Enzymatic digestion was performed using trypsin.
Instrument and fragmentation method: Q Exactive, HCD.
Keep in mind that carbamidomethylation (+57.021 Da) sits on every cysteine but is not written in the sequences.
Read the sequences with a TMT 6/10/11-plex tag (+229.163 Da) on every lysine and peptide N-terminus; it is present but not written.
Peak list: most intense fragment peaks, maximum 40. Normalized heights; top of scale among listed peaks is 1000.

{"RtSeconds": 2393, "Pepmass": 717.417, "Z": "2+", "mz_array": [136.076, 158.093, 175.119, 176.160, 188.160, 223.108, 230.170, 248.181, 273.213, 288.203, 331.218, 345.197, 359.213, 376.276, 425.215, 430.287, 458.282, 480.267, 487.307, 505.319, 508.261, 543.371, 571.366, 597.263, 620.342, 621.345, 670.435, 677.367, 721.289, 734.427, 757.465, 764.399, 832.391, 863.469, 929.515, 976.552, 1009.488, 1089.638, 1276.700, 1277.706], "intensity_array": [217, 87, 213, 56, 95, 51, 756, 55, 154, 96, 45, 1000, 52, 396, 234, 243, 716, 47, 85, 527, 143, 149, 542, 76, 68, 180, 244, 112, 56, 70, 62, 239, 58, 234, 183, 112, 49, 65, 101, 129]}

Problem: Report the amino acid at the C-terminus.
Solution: It is lysine (K).

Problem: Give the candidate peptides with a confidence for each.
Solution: {"DLIVSGDEK": 0.99}

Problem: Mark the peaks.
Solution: 345.197 b1, 230.170 whole tag, 458.282 b2, 571.366 b3, 505.319 y2, 376.276 y1, 670.435 b4, 430.287 a2, 764.399 y5, 863.469 y6, 929.515 b7, 543.371 a3, 677.367 y4, 976.552 y7, 487.307 y2-H2O, 620.342 y3, 1089.638 y8, 757.465 b5, 480.267 y7-NH3²⁺

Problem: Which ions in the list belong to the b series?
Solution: b1, b2, b3, b4, b5 and b7.